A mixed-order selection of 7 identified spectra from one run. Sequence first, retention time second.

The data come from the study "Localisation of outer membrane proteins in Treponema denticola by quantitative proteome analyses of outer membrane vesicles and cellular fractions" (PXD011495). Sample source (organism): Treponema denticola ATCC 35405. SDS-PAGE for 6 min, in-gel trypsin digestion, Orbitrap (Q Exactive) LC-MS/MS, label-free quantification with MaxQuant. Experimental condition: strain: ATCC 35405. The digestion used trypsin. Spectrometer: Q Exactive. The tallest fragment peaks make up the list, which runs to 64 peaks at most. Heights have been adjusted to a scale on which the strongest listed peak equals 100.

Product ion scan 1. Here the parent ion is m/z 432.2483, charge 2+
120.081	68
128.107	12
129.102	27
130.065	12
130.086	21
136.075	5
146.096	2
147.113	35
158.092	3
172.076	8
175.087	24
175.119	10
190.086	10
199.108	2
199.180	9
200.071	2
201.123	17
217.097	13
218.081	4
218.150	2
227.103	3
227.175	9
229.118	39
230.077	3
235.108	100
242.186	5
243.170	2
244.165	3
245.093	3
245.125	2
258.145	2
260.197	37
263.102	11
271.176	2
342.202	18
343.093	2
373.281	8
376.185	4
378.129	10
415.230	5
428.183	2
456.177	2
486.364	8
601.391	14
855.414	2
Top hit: DFDLILK (near certain, 99%)
Ion assignments: 120.081 (F immonium) | 129.102 (y(1)-H2O+) | 130.086 (y(1)-NH3+) | 147.113 (y(1)+) | 199.180 (internal LI-CO) | 201.123 (internal DL-CO) | 227.175 (internal LI) | 229.118 (internal DL) | 235.108 (a(2)+) | 242.186 (y(2)-H2O+) | 243.170 (y(2)-NH3+) | 245.093 (b(2)-H2O+) | 260.197 (y(2)+) | 263.102 (b(2)+) | 342.202 (internal DLI) | 373.281 (y(3)+) | 376.185 (internal FDL) | 378.129 (b(3)+) | 486.364 (y(4)+) | 601.391 (y(5)+)
RT: 75.6 min

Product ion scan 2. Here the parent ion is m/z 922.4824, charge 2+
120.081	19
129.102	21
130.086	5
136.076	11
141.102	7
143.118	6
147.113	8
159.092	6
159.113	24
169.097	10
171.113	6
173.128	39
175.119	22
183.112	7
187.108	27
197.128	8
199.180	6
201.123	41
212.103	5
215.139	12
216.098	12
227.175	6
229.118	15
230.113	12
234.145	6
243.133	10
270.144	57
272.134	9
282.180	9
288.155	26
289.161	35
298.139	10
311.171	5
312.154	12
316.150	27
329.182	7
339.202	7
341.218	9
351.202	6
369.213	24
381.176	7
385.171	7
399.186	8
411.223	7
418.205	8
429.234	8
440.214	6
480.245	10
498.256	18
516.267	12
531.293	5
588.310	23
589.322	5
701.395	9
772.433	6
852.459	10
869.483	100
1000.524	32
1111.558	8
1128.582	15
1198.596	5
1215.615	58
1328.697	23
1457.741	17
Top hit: SLSVEISQMPALGLENR (near certain, 99%)
Ion assignments: 141.102 (internal PA-CO) | 143.118 (internal LG-CO) | 159.113 (internal SV-CO) | 169.097 (internal PA) | 171.113 (internal LG) | 173.128 (a(2)+) | 175.119 (y(1)+) | 183.112 (b(2)-H2O+) | 187.108 (internal SV) | 201.123 (b(2)+) | 215.139 (internal EI-CO) | 216.098 (internal SQ) | 229.118 (internal VE) | 243.133 (internal EI) | 270.144 (b(3)-H2O+) | 272.134 (y(2)-NH3+) | 282.180 (internal PAL) | 288.155 (b(3)+) | 289.161 (y(2)+) | 298.139 (internal SVE-H2O) | 311.171 (internal ISQ-H2O) | 316.150 (internal SVE) | 329.182 (internal ISQ) | 339.202 (internal PALG) | 369.213 (b(4)-H2O+) | 418.205 (y(3)+) | 429.234 (internal LSVE) | 498.256 (b(5)-H2O+) | 516.267 (b(5)+) | 531.293 (y(4)+) | 588.310 (y(5)+) | 701.395 (y(6)+) | 772.433 (y(7)+) | 852.459 (y(8)-NH3+) | 869.483 (y(8)+) | 1000.524 (y(9)+) | 1111.558 (y(10)-NH3+) | 1128.582 (y(10)+) | 1198.596 (y(11)-NH3+) | 1215.615 (y(11)+) | 1328.697 (y(12)+) | 1457.741 (y(13)+)
RT: 76.6 min

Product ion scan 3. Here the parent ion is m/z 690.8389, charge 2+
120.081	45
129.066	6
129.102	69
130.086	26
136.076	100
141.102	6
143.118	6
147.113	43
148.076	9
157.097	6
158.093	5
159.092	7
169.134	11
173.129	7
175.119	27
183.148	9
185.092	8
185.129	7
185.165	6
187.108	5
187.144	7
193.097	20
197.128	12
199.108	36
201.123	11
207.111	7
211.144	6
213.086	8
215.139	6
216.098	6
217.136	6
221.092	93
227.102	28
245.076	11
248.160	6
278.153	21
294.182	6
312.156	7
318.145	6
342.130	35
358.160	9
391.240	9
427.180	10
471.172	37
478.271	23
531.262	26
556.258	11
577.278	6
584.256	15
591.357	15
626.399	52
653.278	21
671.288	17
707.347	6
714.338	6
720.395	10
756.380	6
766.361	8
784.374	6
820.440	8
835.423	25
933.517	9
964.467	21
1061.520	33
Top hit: YGVPEDELSLMK (near certain, 99%)
Ion assignments: 129.102 (y(1)-H2O+) | 130.086 (y(1)-NH3+) | 136.076 (Y immonium) | 147.113 (y(1)+) | 157.097 (internal GV) | 169.134 (internal VP-CO) | 173.129 (internal LS-CO) | 193.097 (a(2)+) | 197.128 (internal VP) | 199.108 (internal PE-CO) | 201.123 (internal LS) | 221.092 (b(2)+) | 227.102 (internal PE) | 245.076 (internal ED) | 278.153 (y(2)+) | 342.130 (internal PED) | 358.160 (internal DEL) | 391.240 (y(3)+) | 471.172 (internal PEDE) | 478.271 (y(4)+) | 531.262 (y(9)++) | 584.256 (internal PEDEL) | 591.357 (y(5)+) | 671.288 (internal PEDELS) | 720.395 (y(6)+) | 835.423 (y(7)+) | 964.467 (y(8)+) | 1061.520 (y(9)+)
RT: 68.0 min

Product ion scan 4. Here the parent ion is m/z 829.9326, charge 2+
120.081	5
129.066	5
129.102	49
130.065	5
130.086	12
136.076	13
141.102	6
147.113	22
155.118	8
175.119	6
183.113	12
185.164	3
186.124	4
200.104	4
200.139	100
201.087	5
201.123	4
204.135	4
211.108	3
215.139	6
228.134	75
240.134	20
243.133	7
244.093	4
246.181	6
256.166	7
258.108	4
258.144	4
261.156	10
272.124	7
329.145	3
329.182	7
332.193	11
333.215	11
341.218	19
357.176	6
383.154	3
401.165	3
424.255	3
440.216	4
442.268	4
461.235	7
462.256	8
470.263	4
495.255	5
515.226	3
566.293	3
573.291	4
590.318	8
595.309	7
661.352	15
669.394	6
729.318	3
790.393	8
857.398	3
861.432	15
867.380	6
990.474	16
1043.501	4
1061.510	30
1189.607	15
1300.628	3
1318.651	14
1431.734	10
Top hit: NIIEKAEAEAQESVK (near certain, 99%)
Ion assignments: 129.102 (y(1)-H2O+) | 130.086 (y(1)-NH3+) | 147.113 (y(1)+) | 200.104 (internal AQ) | 200.139 (a(2)+) | 201.087 (internal AE) | 211.108 (b(2)-NH3+) | 215.139 (internal IE-CO) | 228.134 (b(2)+) | 240.134 (internal EK-H2O) | 243.133 (internal IE) | 246.181 (y(2)+) | 258.108 (internal QE) | 258.144 (internal EK) | 272.124 (internal AEA) | 329.145 (internal EAQ) | 329.182 (internal EKA) | 333.215 (y(3)+) | 341.218 (b(3)+) | 401.165 (internal AEAE) | 442.268 (a(4)+) | 462.256 (y(4)+) | 470.263 (b(4)+) | 573.291 (y(5)-NH3+) | 590.318 (y(5)+) | 595.309 (y(11)++) | 661.352 (y(6)+) | 669.394 (b(6)+) | 790.393 (y(7)+) | 861.432 (y(8)+) | 990.474 (y(9)+) | 1043.501 (y(10)-H2O+) | 1061.510 (y(10)+) | 1189.607 (y(11)+) | 1300.628 (y(12)-H2O+) | 1318.651 (y(12)+) | 1431.734 (y(13)+)
RT: 60.2 min

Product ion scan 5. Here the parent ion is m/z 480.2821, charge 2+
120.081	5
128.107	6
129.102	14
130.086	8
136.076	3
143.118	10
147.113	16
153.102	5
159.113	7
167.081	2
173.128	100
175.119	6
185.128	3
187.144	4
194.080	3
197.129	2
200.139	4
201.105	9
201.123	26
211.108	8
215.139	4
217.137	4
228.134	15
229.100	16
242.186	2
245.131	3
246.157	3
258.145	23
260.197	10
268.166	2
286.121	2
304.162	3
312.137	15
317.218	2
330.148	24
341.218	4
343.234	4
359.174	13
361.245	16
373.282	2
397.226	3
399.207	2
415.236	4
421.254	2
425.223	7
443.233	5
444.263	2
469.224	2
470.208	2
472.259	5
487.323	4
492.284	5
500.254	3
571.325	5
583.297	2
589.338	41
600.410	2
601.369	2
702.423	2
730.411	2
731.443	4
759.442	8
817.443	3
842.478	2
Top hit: SLGIPMTLK (near certain, 99%)
Ion assignments: 129.102 (y(1)-H2O+) | 130.086 (y(1)-NH3+) | 147.113 (y(1)+) | 173.128 (a(2)+) | 187.144 (internal TL-CO) | 197.129 (internal TL-H2O) | 201.105 (internal PM-CO) | 201.123 (b(2)+) | 215.139 (internal TL) | 229.100 (internal PM) | 242.186 (y(2)-H2O+) | 258.145 (b(3)+) | 260.197 (y(2)+) | 268.166 (internal GIP) | 312.137 (internal PMT-H2O) | 330.148 (internal PMT) | 343.234 (y(3)-H2O+) | 361.245 (y(3)+) | 399.207 (internal GIPM) | 443.233 (internal IPMT) | 492.284 (y(4)+) | 571.325 (y(5)-H2O+) | 589.338 (y(5)+) | 702.423 (y(6)+) | 759.442 (y(7)+)
Probably co-isolated: VQMINLLK (2+), giving 228.134 (b(2)+) | 359.174 (b(3)+) | 373.282 (y(3)+) | 472.259 (b(4)+) | 487.323 (y(4)+) | 600.410 (y(5)+) | 731.443 (y(6)+)
RT: 66.6 min

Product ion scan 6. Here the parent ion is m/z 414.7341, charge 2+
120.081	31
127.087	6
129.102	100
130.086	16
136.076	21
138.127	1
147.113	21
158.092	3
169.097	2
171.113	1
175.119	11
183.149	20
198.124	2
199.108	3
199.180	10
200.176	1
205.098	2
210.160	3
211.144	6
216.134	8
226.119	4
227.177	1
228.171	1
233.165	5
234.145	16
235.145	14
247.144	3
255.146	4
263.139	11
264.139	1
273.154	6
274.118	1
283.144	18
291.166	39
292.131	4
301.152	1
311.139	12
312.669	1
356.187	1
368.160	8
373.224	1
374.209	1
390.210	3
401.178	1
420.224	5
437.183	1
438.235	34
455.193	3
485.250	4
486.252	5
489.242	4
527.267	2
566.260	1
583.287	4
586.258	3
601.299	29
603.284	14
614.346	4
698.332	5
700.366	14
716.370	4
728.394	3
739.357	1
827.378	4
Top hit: KVYFGSK (near certain, 99%)
Ion assignments: 120.081 (F immonium) | 129.102 (y(1)-H2O+) | 130.086 (y(1)-NH3+) | 136.076 (Y immonium) | 147.113 (y(1)+) | 200.176 (a(2)+) | 205.098 (internal FG) | 210.160 (b(2)-H2O+) | 211.144 (b(2)-NH3+) | 216.134 (y(2)-H2O+) | 228.171 (b(2)+) | 234.145 (y(2)+) | 235.145 (internal VY-CO) | 263.139 (internal VY) | 273.154 (y(3)-H2O+) | 274.118 (internal FGS-H2O) | 283.144 (internal YF-CO) | 291.166 (y(3)+) | 292.131 (internal FGS) | 301.152 (y(5)++) | 311.139 (internal YF) | 368.160 (internal YFG) | 373.224 (b(3)-H2O+) | 374.209 (b(3)-NH3+) | 420.224 (y(4)-H2O+) | 438.235 (y(4)+) | 455.193 (internal YFGS) | 583.287 (y(5)-H2O+) | 601.299 (y(5)+) | 700.366 (y(6)+)
RT: 25.9 min

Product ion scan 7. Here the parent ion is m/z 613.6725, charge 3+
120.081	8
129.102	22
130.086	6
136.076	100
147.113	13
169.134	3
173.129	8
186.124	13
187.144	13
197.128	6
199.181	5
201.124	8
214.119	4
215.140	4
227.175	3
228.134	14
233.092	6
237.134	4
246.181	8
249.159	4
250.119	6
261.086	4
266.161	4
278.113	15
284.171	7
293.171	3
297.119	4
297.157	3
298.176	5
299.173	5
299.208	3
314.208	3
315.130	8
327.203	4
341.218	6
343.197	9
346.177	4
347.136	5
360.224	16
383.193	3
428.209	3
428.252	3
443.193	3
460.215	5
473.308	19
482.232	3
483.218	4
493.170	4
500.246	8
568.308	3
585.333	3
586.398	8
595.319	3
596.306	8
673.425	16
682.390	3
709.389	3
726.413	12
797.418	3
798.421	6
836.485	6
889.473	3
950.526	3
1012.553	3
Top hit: GKENALIYNYSIINVK (near certain, 99%)
Ion assignments: 129.102 (y(1)-H2O+) | 130.086 (y(1)-NH3+) | 136.076 (Y immonium) | 147.113 (y(1)+) | 173.129 (internal SI-CO) | 186.124 (b(2)+) | 199.181 (internal LI-CO) | 201.124 (internal SI) | 214.119 (internal NV) | 227.175 (internal LI) | 228.134 (internal IN) | 246.181 (y(2)+) | 250.119 (internal YN-CO) | 278.113 (internal YN) | 297.119 (internal ENA-H2O) | 297.157 (b(3)-H2O+) | 299.173 (internal NAL) | 314.208 (internal SII) | 315.130 (internal ENA) | 327.203 (internal INV) | 341.218 (internal IIN) | 343.197 (y(3)-NH3+) | 360.224 (y(3)+) | 428.252 (internal SIIN) | 473.308 (y(4)+) | 482.232 (b(5)-H2O+) | 483.218 (b(5)-NH3+) | 500.246 (b(5)+) | 586.398 (y(5)+) | 595.319 (b(6)-H2O+) | 596.306 (b(6)-NH3+) | 673.425 (y(6)+) | 709.389 (b(7)-NH3+) | 726.413 (b(7)+) | 797.418 (b(14)++) | 836.485 (y(7)+) | 889.473 (b(8)+) | 950.526 (y(8)+)
RT: 67.4 min